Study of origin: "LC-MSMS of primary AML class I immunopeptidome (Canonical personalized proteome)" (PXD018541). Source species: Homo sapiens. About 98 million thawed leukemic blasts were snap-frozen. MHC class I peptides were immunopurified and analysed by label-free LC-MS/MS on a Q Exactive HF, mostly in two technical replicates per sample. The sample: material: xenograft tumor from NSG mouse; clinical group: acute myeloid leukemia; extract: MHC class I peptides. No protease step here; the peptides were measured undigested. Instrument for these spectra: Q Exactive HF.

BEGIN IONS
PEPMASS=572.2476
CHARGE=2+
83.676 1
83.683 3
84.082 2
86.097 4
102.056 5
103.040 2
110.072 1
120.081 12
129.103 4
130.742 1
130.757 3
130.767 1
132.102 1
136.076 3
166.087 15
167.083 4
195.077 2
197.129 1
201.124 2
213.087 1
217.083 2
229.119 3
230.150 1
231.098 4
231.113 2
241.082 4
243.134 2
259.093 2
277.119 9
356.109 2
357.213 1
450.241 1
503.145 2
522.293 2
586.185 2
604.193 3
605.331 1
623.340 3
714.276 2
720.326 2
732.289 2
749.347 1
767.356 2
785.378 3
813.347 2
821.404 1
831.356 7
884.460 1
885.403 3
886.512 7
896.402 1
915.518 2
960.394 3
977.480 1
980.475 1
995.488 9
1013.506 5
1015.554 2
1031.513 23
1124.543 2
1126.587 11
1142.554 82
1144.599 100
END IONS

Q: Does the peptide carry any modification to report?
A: Yes, this peptide has oxidation on M4.

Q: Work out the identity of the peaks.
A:
y1: 166.09
y4: 522.29
y5: 623.34
y7: 885.40
b2: 259.09
y2-H2O: 277.12
y5-H2O: 605.33
y7-CH4SO: 821.40
b2-H2O: 241.08
b3-H2O: 356.11
b4-H2O: 503.15
b5-H2O: 604.19
b6-H2O: 732.29
b7-H2O: 831.36
b8-H2O: 960.39
a1: 102.06
a2: 231.10
immonium K-NH3: 84.08
immonium F: 120.08

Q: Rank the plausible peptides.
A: EEDM[+15.9949]TKVEF - near certain